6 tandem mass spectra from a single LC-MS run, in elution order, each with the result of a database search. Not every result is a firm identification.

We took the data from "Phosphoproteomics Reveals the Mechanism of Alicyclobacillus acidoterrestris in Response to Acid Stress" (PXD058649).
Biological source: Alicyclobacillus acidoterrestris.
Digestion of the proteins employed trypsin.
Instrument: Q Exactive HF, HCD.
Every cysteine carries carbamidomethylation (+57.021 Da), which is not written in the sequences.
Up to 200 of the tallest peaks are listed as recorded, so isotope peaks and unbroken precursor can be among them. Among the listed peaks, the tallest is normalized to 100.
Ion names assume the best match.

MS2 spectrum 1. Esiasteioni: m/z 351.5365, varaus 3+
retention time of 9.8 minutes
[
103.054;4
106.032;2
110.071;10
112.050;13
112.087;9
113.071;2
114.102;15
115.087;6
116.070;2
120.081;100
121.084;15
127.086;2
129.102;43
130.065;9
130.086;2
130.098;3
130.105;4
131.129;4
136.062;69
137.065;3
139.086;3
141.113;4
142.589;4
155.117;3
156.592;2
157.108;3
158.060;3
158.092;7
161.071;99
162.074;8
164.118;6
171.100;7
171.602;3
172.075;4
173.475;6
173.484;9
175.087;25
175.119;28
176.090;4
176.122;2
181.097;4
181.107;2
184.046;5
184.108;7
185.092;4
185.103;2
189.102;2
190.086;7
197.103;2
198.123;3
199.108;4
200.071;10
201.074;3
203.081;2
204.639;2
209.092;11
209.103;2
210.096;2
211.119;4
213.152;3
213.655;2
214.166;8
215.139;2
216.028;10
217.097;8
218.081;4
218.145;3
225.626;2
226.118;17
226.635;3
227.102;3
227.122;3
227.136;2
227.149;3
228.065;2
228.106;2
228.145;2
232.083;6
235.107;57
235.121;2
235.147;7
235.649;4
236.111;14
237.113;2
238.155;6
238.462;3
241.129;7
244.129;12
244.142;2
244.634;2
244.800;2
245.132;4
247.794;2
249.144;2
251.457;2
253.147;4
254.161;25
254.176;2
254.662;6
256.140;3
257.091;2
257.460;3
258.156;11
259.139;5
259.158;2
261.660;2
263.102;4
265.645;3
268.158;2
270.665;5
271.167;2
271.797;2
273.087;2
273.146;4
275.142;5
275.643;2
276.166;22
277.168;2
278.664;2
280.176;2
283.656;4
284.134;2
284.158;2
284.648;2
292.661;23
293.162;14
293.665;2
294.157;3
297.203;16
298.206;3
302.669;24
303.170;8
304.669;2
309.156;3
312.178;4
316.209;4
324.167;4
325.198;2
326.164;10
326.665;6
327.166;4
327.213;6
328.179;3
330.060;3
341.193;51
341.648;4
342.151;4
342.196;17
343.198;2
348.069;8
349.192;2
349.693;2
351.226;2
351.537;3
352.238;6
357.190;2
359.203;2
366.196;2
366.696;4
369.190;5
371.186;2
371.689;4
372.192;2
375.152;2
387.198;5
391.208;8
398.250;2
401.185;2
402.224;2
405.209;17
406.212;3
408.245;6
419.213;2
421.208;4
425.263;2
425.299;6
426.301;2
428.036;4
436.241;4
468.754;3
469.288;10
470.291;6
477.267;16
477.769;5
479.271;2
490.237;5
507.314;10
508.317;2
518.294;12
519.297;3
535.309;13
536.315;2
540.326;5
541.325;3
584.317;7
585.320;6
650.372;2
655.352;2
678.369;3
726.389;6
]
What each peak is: y1 +R (175.119), y2 +T (276.166), y3 +E (405.209), y4 +I (518.294), y5 +H (655.352), y5 2+ (328.179), y6 +A (726.389), y8 2+ +AR (477.267), b3 +VAR (327.213), b4 +A (398.250), b5 +H (535.309), b5 2+ (268.158), y1-H2O (157.108), y1-NH3 (158.092), y2-H2O (258.156), y2-NH3 (259.139), y3-H2O (387.198), y8-NH3 2+ (468.754), a5 (507.314), precursor 3+ (351.537), imm. H (110.071), imm. R-NH3 (112.087), y1 iso1 (176.122), y2-H2O iso1 (259.158), y2 iso1 (277.168), y3 iso1 (406.212), y8 2+ iso1 (477.769), a5 iso1 (508.317), y4 iso1 (519.297), b5 iso1 (536.315)
Suggested sequence: VARAHIETR, probability 90%
Calculated monoisotopic mass: 1051.5887 Da; Explained intensity: 15%; Cleavages seen: 7 of 8; Species: Alicyclobacillus acidoterrestris; Precursor neutral mass: 1051.588 Da

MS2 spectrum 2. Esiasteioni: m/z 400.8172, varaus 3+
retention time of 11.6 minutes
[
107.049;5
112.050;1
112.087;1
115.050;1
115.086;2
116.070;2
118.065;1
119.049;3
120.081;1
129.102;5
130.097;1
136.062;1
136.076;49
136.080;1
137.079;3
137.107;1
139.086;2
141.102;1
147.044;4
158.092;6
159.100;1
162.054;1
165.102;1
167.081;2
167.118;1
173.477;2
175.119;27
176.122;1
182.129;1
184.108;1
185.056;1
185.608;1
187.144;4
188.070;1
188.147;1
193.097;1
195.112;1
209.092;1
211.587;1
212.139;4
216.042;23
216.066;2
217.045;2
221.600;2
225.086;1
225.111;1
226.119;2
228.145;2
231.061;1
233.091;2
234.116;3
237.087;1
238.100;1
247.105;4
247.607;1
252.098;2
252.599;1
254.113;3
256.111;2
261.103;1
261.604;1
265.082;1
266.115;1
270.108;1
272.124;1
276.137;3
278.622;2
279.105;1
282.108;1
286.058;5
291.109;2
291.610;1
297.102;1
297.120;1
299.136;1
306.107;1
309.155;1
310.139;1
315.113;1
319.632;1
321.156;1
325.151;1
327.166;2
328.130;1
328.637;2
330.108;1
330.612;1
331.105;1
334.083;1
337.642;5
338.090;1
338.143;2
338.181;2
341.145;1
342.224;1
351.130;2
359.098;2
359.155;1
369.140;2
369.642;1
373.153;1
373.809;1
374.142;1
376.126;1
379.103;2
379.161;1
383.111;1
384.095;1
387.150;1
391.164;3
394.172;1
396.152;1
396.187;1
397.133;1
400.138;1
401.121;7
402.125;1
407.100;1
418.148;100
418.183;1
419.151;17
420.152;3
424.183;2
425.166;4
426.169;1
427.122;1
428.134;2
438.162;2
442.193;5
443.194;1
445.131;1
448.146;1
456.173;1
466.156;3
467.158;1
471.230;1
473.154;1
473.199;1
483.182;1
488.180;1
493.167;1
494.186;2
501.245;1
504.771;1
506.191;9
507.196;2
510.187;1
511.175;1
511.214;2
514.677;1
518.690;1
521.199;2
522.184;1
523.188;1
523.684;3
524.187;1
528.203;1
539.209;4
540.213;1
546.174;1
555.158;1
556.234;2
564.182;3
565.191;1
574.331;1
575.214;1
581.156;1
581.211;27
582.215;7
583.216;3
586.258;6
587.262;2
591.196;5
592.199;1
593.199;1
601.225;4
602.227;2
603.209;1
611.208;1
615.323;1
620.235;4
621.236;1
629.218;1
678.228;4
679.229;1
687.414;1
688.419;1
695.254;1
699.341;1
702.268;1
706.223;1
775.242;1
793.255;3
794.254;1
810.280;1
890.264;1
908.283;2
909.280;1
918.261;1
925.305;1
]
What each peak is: y1 +R (175.119), y2 +Y[Phospho] (418.148), y3 +Y (581.211), y3 2+ (291.109), y4 +N (695.254), y5 +D (810.280), y6 +D (925.305), b2 +M[Oxidation]K (276.137), b3 +D (391.164), b4 +D (506.191), b5 +N (620.235), y1-NH3 (158.092), y2-H2O (400.138), y3-NH3 (564.182), y4-NH3 (678.228), y5-NH3 (793.255), y5-NH3 2+ (397.133), y6-NH3 (908.283), y7-NH3 2+ (518.690), b2-CH4SO (212.139), b3-CH4SO (327.166), b3-H2O (373.153), b3-NH3 (374.142), b4-CH4SO (442.193), b4-H2O (488.180), b5-CH4SO (556.234), b5-NH3 (603.209), int. DD (231.061), int. KDD (359.155), int. YY[Phospho]-CO (379.103), int. YY[Phospho] (407.100), int. KDDN (473.199), imm. R-NH3 (112.087), imm. Y (136.076), imm. Y(ph) (216.042), imm. Y iso1 (137.079), y1 iso1 (176.122), imm. Y(ph) iso1 (217.045), y3 2+ iso1 (291.610), y2 iso1 (419.151), y2 iso2 (420.152), b4-CH4SO iso1 (443.194), b4 iso1 (507.196), y3 iso1 (582.215), y3 iso2 (583.216), b5 iso1 (621.236), y4-NH3 iso1 (679.229), y5-NH3 iso1 (794.254), y6-NH3 iso1 (909.280)
Suggested sequence: M[Oxidation]KDDNYY[Phospho]R, probability 90%; M[Oxidation]KDDNY[Phospho]YR, probability 10%
The site of the modification is ambiguous.
Calculated monoisotopic mass: 1199.4318 Da; Explained intensity: 61%; Cleavages seen: 6 of 7; Species: Alicyclobacillus acidoterrestris; Precursor neutral mass: 1199.430 Da

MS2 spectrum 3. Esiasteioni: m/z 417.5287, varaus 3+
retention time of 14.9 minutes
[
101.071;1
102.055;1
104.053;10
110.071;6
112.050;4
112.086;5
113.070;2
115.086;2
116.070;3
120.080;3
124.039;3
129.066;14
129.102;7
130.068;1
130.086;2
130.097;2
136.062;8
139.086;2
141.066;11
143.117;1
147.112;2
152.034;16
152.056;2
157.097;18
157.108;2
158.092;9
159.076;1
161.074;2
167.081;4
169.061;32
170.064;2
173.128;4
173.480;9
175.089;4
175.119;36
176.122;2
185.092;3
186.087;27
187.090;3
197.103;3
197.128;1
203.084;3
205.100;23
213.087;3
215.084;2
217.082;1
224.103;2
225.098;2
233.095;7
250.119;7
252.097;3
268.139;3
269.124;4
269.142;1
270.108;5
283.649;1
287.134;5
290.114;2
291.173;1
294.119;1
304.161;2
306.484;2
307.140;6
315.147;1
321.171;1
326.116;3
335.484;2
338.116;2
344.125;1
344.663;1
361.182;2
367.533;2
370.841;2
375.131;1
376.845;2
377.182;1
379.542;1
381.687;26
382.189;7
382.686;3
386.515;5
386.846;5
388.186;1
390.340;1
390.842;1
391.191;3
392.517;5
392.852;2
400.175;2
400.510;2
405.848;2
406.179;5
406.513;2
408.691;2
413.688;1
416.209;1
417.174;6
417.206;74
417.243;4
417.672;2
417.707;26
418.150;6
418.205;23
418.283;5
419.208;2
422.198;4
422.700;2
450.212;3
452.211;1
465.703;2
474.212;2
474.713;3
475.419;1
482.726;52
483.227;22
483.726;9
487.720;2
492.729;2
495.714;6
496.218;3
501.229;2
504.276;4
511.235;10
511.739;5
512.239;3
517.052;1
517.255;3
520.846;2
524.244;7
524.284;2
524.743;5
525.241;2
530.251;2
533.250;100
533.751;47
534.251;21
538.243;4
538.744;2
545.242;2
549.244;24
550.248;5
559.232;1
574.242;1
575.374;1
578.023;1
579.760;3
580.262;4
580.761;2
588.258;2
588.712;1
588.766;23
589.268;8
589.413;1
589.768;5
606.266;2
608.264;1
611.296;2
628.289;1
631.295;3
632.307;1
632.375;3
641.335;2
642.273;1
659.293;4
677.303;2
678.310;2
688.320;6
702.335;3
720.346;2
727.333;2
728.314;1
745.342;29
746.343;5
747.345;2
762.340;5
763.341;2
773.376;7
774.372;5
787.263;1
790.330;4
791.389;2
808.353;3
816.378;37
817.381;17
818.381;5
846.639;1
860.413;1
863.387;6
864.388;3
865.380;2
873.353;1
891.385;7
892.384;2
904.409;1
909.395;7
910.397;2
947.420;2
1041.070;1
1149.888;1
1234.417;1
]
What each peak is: y1 +R (175.119), y2 +E (304.161), y3 +G (361.182), y5 +MG (549.244), y7 2+ +GR (381.687), y9 2+ +MA (482.726), y10 2+ +T (533.250), b2 +GQ (186.087), b3 +T (287.134), b7 (702.335), b10 +MGG (947.420), b10 2+ (474.212), y1-H2O (157.108), y6-NH3 (688.320), y6-NH3 2+ (344.663), y7-NH3 (745.342), y8-NH3 (816.378), y8-NH3 2+ (408.691), y10-H2O 2+ (524.244), y11-NH3 2+ (588.766), b2-NH3 (169.061), b3-H2O (269.124), b3-NH3 (270.108), b10-NH3 2+ (465.703), a2 (158.092), int. AG (129.066), int. MA-CO (175.089), int. MA (203.084), int. TM-CO (205.100), int. TM-H2O (215.084), int. TM (233.095), int. MGGE (375.131), int. MAGR (416.209), imm. Q (101.071), imm. E (102.055), imm. M (104.053), imm. R-NH3 (112.086), int. AG iso1 (130.068), b2-NH3 iso1 (170.064), y1 iso1 (176.122), b2 iso1 (187.090), y7 2+ iso1 (382.189), y9 2+ iso1 (483.227), y9 2+ iso2 (483.726), y10-H2O 2+ iso1 (524.743), y10-H2O 2+ iso2 (525.241), y10 2+ iso1 (533.751), y10 2+ iso2 (534.251), y5 iso1 (550.248), y11-NH3 2+ iso1 (589.268), y11-NH3 2+ iso2 (589.768), y7-NH3 iso1 (746.343), y7-NH3 iso2 (747.345), y8-NH3 iso1 (817.381), y8-NH3 iso2 (818.381)
Suggested sequence: GQTMAGRMGGER, probability 99%
Calculated monoisotopic mass: 1249.5656 Da; Explained intensity: 55%; Cleavages seen: 7 of 11; Species: Alicyclobacillus acidoterrestris; Precursor neutral mass: 1249.564 Da

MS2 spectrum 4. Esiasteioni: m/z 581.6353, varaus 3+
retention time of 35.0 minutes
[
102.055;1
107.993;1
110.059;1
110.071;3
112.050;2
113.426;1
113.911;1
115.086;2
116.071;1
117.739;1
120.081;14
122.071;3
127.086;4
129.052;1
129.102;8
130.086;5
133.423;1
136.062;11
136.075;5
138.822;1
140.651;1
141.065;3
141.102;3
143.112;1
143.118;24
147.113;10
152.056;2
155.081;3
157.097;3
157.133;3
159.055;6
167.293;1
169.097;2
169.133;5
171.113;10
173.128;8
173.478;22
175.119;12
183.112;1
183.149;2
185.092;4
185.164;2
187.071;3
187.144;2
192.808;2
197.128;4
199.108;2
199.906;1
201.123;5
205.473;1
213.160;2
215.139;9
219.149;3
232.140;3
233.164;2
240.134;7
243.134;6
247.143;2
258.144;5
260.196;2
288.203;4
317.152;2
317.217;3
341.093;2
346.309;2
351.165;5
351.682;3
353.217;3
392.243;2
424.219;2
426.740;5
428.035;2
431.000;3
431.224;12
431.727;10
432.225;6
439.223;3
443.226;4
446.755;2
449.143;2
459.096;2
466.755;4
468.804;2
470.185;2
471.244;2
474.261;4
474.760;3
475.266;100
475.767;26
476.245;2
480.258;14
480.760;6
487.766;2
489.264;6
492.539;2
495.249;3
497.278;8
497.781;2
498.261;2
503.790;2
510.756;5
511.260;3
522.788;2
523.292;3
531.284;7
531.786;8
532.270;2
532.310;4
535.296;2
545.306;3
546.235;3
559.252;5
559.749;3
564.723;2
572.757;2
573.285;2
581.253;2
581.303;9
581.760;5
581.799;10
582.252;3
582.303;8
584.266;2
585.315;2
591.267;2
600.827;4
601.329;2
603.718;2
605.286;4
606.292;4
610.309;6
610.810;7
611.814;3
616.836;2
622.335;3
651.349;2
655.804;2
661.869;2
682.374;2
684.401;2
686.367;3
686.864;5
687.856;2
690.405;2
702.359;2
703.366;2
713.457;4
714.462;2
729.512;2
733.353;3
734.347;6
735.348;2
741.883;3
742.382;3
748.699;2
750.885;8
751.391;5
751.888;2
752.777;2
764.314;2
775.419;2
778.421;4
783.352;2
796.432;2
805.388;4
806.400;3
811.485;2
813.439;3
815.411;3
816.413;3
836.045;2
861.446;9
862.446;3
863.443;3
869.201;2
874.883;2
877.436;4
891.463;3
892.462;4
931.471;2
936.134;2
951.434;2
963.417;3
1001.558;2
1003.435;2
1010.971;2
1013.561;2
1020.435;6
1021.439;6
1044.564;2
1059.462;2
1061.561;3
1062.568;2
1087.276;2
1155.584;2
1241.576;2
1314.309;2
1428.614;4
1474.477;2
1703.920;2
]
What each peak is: y1 +K (147.113), y2 +I (260.196), y3 +G (317.217), y8 (931.471), y9 +I (1044.564), y9 2+ (522.788), y11 2+ +AQ (622.335), y13 2+ +AG (686.367), y14 2+ +E (750.885), y15 2+ +E (815.411), b2 +LE (243.134), y1-H2O (129.102), y1-NH3 (130.086), y10-NH3 (1155.584), y14-H2O 2+ (741.883), b14-H2O 2+ (733.353), a2 (215.139), imm. E (102.055), y9 2+ iso1 (523.292), y13 2+ iso1 (686.864), y14-H2O 2+ iso1 (742.382), y14 2+ iso1 (751.391), y14 2+ iso2 (751.888)
Suggested sequence: LEEAGAQIEDRVDGIK, probability 90%
Calculated monoisotopic mass: 1741.8846 Da; Explained intensity: 11%; Cleavages seen: 9 of 15; Species: Alicyclobacillus acidoterrestris; Precursor neutral mass: 1741.884 Da

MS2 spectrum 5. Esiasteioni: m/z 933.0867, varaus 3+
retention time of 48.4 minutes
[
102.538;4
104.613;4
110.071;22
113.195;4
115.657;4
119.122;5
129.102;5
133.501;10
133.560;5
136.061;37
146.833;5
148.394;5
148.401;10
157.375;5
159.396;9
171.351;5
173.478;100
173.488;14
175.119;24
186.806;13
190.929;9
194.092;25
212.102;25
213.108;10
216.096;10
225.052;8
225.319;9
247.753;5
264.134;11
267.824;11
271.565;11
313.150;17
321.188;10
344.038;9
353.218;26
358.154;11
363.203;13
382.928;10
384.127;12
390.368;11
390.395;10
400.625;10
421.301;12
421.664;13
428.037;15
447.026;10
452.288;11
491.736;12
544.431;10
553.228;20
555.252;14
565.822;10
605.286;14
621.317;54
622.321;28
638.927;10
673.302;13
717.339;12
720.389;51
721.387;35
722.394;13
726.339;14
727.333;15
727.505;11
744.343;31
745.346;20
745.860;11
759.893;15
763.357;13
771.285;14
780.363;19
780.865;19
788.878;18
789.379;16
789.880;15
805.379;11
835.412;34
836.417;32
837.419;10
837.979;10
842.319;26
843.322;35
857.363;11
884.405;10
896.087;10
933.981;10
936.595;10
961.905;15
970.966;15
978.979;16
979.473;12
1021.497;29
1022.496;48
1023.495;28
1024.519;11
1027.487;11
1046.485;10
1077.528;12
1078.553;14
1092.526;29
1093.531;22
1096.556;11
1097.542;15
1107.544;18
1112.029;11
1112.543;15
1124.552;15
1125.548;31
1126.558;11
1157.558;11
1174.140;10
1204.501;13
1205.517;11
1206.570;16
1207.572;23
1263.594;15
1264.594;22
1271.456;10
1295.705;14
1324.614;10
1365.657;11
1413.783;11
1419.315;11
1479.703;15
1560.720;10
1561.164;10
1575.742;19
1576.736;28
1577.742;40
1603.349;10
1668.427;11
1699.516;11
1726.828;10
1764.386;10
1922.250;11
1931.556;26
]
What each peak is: y1 +R (175.119), y5 (621.317), y6 +V (720.389), y7 +D (835.412), y8 +W (1021.497), y9 +A (1092.526), y10 +N (1206.570), y11 +G (1263.594), y14 +PNT (1575.742), b6 (771.285), b7 +A (842.319), b7 2+ (421.664), b6-H3PO4 (673.302), b7-H3PO4 (744.343), b10-H2O 2+ (553.228), b11-H3PO4 (1124.552), b11-H2O (1204.501), int. PNT (313.150), int. PNTGNA (555.252), imm. H (110.071), y5 iso1 (622.321), y6 iso1 (721.387), y6 iso2 (722.394), b7-H3PO4 iso1 (745.346), y7 iso1 (836.417), y7 iso2 (837.419), y9 iso1 (1093.531), y10 iso1 (1207.572), y11 iso1 (1264.594), y14 iso1 (1576.736), y14 iso2 (1577.742)
Suggested sequence: HS[Phospho]TIHDAPPSVPNTGNAWDVPAFMR, probability 70%; HST[Phospho]IHDAPPSVPNTGNAWDVPAFMR, probability 20%
The site of the modification is ambiguous.
Species: Alicyclobacillus acidoterrestris; Precursor neutral mass: 2796.238 Da

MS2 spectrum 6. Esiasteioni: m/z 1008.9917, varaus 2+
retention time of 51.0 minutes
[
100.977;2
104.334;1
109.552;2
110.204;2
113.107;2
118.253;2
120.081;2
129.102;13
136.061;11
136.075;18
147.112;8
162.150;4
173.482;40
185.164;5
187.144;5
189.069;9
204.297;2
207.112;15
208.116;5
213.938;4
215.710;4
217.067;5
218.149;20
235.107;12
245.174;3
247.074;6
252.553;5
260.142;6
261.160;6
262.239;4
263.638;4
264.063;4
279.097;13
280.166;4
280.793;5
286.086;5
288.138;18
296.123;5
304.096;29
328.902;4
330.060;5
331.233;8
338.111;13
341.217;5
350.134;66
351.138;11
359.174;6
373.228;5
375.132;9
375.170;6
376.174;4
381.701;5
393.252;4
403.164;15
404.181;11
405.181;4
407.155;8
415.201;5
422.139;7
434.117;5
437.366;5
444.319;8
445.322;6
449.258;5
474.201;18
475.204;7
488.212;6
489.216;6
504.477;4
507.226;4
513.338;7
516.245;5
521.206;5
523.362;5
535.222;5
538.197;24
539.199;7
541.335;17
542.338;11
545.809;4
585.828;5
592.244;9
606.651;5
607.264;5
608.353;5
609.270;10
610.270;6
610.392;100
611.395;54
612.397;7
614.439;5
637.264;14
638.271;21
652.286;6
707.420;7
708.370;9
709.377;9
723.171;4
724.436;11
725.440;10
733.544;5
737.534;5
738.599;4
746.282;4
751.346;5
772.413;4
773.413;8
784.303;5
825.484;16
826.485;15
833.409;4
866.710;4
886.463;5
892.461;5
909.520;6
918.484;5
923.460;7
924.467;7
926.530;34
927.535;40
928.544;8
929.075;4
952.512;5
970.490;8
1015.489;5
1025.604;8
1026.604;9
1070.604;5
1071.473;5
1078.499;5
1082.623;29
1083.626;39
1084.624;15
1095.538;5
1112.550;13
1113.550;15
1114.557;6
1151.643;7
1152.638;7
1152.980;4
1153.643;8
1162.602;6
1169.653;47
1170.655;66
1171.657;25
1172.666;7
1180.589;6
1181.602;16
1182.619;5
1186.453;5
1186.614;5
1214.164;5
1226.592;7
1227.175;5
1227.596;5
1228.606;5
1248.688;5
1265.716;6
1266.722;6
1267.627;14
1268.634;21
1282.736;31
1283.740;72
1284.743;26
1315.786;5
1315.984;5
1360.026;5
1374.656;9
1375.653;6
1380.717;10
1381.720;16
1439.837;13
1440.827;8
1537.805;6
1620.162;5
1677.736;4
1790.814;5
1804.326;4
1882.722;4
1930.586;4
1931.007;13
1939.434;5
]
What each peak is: y1 +K (147.112), y2 +A (218.149), y3 +I (331.233), y4 +L (444.319), y6 +PS[Phospho] (708.370), y8 +TN (923.460), y11 +GVT (1180.589), y12 +S (1267.627), y13 +L (1380.717), b2 +AY (235.107), b3 +D (350.134), b5 +MG (538.197), b6 +V (637.264), y1-H2O (129.102), y5-H3PO4 (513.338), y6-H3PO4 (610.392), y7-H3PO4 (724.436), y8-H3PO4 (825.484), y9-H3PO4 (926.530), y10-H3PO4 (1025.604), y11-H3PO4 (1082.623), y12-H3PO4 (1169.653), y13-H3PO4 (1282.736), a2 (207.112), a6 (609.270), int. MGV (288.138), int. DMG (304.096), int. DMGV (403.164), imm. Y (136.075), a2 iso1 (208.116), b3 iso1 (351.138), b5 iso1 (539.199), a6 iso1 (610.270), y6-H3PO4 iso1 (611.395), y6-H3PO4 iso2 (612.397), y6 iso1 (709.377), y7-H3PO4 iso1 (725.440), y8-H3PO4 iso1 (826.485), y8 iso1 (924.467), y9-H3PO4 iso1 (927.535), y9-H3PO4 iso2 (928.544), y10-H3PO4 iso1 (1026.604), y11-H3PO4 iso1 (1083.626), y11-H3PO4 iso2 (1084.624), y12-H3PO4 iso1 (1170.655), y12-H3PO4 iso2 (1171.657), y12-H3PO4 iso3 (1172.666), y12 iso1 (1268.634), y13 iso1 (1381.720)
Suggested sequence: AYDMGVLSGVTTNPS[Phospho]LIAK, probability 99%
Calculated monoisotopic mass: 2015.9639 Da; Explained intensity: 52%; Cleavages seen: 12 of 18; Species: Alicyclobacillus acidoterrestris; Precursor neutral mass: 2015.969 Da